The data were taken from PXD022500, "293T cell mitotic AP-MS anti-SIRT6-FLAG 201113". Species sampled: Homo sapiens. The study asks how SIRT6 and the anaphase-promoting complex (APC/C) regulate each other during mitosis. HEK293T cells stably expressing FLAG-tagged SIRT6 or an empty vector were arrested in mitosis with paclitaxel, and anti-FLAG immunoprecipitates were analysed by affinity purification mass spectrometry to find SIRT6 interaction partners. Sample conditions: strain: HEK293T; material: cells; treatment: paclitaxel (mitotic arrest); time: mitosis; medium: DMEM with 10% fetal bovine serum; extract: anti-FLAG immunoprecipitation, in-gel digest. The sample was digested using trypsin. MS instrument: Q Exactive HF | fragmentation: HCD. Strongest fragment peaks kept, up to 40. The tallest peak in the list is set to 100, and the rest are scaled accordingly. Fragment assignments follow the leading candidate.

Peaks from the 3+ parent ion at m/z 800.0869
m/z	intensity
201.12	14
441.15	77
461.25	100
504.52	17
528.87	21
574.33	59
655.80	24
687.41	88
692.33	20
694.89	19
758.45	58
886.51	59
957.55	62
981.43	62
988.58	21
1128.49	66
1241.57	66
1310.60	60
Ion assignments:
201.12	internal-IS
461.25	y5
574.33	y6
655.80	b12-H2O 2+
687.41	y7
758.45	y8
886.51	y9
957.55	y10
981.43	b9
1128.49	b10
1241.57	b11
1310.60	b12-H2O
Candidate: DGADIH[Carbamidomethyl]SDLFISIAQALLGGTAR (doubtful); alternatively D[Carbamidomethyl]GADIHSDLFISIAQALLGGTAR (doubtful); alternatively DGAD[Carbamidomethyl]IHSDLFISIAQALLGGTAR (doubtful); alternatively DGADIHSD[Carbamidomethyl]LFISIAQALLGGTAR (doubtful)